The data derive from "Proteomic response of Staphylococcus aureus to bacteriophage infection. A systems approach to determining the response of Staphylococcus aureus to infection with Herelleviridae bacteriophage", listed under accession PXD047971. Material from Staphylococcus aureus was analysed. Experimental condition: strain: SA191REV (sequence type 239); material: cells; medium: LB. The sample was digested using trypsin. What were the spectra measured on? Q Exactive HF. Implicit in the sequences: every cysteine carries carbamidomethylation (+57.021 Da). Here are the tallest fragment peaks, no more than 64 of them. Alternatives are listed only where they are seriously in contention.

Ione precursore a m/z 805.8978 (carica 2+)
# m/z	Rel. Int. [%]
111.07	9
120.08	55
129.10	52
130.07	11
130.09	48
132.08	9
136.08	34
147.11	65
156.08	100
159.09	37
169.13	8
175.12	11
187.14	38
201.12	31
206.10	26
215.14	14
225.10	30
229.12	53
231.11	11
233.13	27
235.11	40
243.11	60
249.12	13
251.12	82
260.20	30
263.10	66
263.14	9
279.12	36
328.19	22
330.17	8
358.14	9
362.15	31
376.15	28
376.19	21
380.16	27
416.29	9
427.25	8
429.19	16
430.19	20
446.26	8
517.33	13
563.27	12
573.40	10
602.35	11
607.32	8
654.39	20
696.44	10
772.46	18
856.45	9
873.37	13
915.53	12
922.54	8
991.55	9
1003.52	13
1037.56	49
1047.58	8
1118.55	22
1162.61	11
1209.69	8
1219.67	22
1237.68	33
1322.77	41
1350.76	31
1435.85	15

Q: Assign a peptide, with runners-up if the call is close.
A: MFTIDFSDHTGLVK
Assignment confidence: secure

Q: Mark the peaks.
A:
ion	m/z
Imm-F	120.08
y1-18	129.10
y1-17	130.09
y1	147.11
a2	251.12
b2	279.12
int(TID)	330.17
b3-18	362.15
int(IDF)	376.19
b3	380.16
y4	416.29
y5	517.33
y11-18^2	607.32
y6	654.39
y8	856.45
y9	1003.52
y10	1118.55

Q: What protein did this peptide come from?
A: Endoribonuclease YbeY (ybeY, P67136), residues 1 to 14.